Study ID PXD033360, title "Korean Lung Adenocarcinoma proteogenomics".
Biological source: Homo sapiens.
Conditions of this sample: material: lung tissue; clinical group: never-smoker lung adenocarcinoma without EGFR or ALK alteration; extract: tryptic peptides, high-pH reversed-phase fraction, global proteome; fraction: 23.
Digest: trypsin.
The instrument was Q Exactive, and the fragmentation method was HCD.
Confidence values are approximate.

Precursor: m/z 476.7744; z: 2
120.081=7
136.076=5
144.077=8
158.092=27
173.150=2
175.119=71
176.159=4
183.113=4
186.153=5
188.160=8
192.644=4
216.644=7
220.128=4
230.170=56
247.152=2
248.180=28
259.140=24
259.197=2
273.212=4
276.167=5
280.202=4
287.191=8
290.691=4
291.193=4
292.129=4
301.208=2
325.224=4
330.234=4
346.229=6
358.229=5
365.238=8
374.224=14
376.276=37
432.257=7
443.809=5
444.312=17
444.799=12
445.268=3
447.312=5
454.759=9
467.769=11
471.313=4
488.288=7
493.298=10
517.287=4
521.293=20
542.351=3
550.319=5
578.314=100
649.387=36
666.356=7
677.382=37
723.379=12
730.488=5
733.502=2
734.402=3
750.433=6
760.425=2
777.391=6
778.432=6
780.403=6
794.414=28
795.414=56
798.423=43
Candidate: (tmt)-GSFGVTR
Assignment confidence: strong
Chemical formula: C39[13C]4H70N11[15N]O12
Theoretical neutral mass: 951.5341 Da
Precursor mass error: +0.2 ppm
Bond coverage: 6 of 6
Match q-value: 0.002
Ion assignments:
m/z 175.119: y1 +R
m/z 276.167: y2 +T
m/z 432.257: y4 +GV
m/z 666.356: y6 +SF
m/z 287.191: b1 +(tmt)-G
m/z 374.224: b2 +S
m/z 521.293: b3 +F
m/z 578.314: b4 +G
m/z 677.382: b5 +V
m/z 778.432: b6 +T
m/z 158.092: y1-NH3
m/z 259.140: y2-NH3
m/z 760.425: b6-H2O
m/z 259.197: a1
m/z 346.229: a2
m/z 493.298: a3
m/z 550.319: a4
m/z 649.387: a5
m/z 750.433: a6
m/z 467.769: precursor-H2O^2
m/z 292.129: int. SFG
m/z 120.081: immonium F
m/z 230.170: tag ion